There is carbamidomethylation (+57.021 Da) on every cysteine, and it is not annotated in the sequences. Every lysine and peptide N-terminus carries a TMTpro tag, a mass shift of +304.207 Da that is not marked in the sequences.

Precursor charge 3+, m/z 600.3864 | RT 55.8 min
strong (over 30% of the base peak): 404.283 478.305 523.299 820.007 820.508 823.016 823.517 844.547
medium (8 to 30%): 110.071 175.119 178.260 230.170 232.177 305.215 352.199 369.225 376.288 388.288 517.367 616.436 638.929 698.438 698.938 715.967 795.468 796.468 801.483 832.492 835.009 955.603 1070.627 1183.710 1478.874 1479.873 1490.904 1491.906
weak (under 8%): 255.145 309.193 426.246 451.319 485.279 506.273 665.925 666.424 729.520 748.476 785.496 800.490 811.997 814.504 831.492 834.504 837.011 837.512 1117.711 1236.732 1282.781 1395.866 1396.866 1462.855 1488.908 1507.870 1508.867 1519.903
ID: VLVLDKPGPPR, 99%
Molecular formula: C71[13C]14H145N17[15N]4O20; Precursor error: +2.7 ppm; Intensity explained: 39%; Species: Mus musculus; Neutral mass: 1798.137 Da
Marked peaks:
m/z 175.12: y1
m/z 255.15: y2-NH3
m/z 305.22: intact tag
m/z 352.20: y3-NH3
m/z 369.23: y3
m/z 376.29: a1
m/z 404.28: b1
m/z 426.25: y4
m/z 478.31: y6^2+
m/z 506.27: y5-NH3
m/z 517.37: b2
m/z 523.30: y5
m/z 616.44: b3
m/z 638.93: b6^2+
m/z 698.44: y10^2+
m/z 698.94: y10^2+ 13C
m/z 715.97: b8^2+
m/z 729.52: b4
m/z 844.55: b5
m/z 955.60: y6
m/z 1070.63: y7
m/z 1183.71: y8
m/z 1282.78: y9
m/z 1395.87: y10
m/z 1396.87: y10 13C

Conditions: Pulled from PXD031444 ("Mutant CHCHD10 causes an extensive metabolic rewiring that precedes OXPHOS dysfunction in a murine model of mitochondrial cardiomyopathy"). The origin of the sample is Mus musculus. Experimental condition: material: heart. Cleaved with trypsin. For these measurements the instrument was Orbitrap Fusion Lumos and fragmentation was done by HCD.